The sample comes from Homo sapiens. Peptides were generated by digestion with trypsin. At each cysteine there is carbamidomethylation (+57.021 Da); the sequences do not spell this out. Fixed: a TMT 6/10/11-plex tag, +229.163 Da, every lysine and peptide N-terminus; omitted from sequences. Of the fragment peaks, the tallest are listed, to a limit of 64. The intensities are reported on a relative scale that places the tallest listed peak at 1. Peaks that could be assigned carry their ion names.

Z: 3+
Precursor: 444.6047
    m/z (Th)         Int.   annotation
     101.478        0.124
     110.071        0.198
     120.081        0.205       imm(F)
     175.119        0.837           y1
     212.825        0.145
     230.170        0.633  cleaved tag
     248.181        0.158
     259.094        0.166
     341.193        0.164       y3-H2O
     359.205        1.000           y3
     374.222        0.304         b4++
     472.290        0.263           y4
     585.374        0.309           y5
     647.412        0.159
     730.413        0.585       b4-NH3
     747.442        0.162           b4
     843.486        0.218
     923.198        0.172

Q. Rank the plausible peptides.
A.
- VRFDILPSR: confident

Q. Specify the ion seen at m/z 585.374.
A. The ion observed at m/z 585.374 is y5. It represents the last 5 residues (ILPSR), charge 1+.

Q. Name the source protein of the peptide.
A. Protein-glutamine gamma-glutamyltransferase E (TGM3, Q08188), residues 657 to 665.

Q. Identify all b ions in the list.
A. b4.